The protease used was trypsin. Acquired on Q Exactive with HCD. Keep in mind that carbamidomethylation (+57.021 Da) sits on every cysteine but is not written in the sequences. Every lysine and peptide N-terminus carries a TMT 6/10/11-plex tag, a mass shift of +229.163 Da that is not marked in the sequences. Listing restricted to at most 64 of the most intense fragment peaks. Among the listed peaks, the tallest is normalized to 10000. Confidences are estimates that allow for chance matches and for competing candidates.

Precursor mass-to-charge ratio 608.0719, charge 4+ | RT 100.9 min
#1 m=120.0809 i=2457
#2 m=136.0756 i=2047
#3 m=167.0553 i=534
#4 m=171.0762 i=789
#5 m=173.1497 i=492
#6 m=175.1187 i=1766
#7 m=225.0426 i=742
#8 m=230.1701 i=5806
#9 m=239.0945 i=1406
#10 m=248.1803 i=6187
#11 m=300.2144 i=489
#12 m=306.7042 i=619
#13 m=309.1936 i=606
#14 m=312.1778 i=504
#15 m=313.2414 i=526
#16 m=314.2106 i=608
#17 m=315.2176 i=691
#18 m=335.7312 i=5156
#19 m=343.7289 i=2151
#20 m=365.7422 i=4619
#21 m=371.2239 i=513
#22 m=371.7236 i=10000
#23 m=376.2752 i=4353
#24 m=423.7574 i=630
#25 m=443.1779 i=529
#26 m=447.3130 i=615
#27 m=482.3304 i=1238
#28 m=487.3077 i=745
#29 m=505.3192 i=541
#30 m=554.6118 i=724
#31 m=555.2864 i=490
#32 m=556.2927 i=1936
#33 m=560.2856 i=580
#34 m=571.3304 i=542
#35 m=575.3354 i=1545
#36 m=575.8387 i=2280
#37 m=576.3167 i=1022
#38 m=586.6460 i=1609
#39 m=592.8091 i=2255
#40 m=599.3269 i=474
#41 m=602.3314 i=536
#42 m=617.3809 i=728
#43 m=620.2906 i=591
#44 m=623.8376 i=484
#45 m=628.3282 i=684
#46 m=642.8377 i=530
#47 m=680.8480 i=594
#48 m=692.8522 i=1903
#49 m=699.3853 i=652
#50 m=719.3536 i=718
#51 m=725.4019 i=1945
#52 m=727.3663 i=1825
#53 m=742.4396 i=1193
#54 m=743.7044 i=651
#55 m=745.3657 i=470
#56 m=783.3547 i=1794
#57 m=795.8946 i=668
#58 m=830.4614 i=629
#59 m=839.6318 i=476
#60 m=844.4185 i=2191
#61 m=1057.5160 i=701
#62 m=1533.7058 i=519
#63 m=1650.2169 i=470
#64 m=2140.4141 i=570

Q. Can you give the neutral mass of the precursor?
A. Computed: 2428.258 Da. Method: (m/z − 1.00728) × 4.

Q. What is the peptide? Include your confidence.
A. RIQDPTEDAEAEDTPRK
Confidence: very high

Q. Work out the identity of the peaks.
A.
tag ion 230.17
y3-NH3^2 306.70
b3^2 314.21
y3^2 315.22
y4^2 365.74
b4^2 371.72
y1 376.28
internal-DPTE 443.18
b2-NH3 482.33
b8^2 592.81
b9^2 628.33
y10^2 680.85
b10^2 692.85
b4 742.44
y11^2 745.37
y12^2 795.89
y13^2 844.42

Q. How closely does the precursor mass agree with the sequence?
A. The theoretical value, m/z 608.0723, yields a relative error of -0.6 ppm.